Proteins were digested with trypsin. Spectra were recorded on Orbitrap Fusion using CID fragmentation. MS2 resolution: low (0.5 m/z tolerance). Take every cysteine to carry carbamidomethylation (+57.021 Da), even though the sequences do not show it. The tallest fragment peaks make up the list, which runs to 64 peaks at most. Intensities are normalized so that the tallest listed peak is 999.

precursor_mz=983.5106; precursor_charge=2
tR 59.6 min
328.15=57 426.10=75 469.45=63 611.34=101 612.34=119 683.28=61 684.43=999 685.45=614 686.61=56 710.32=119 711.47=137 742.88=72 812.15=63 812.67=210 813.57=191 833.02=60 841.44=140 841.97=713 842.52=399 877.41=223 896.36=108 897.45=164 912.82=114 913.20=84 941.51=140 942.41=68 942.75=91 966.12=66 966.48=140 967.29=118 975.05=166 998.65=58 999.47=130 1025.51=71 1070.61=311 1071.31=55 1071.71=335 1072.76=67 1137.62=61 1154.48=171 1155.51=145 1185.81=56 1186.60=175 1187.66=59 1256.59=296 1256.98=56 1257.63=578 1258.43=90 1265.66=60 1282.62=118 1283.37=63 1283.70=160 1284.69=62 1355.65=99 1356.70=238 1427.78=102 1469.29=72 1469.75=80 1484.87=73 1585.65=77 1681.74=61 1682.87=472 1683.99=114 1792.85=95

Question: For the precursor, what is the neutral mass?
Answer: It is 1965.007 Da, since (m/z − 1.00728) × 2 gives that value.

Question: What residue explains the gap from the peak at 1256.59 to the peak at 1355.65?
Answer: The interval measures 99.06 and matches valine (V), residue mass 99.07.

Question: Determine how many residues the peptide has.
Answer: A total of 20 residues.

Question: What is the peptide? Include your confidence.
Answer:
* AAAAPTGAVADEEKPGLLER - very high, 99%

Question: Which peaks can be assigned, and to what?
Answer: y6 (684.43); y9 (1070.61); y11 (1256.59); y17²⁺ (877.41); y7 (812.67); b13 (1154.48); b13 13C (1155.51); y16²⁺ (841.44); y8 (941.51); b9 (710.32); b14 (1282.62); y18²⁺ (912.82); b11 (896.36); b8 (611.34); y12 (1355.65); y14²⁺ (742.88); b12 (1025.51); y8 13C (942.41); y16 (1681.74); b14-NH3 (1265.66); y10 (1185.81)

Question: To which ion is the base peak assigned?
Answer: Peak m/z 684.43 -> y6: the last 6 residues (PGLLER), charge 1+.

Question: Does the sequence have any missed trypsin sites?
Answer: Count: 0.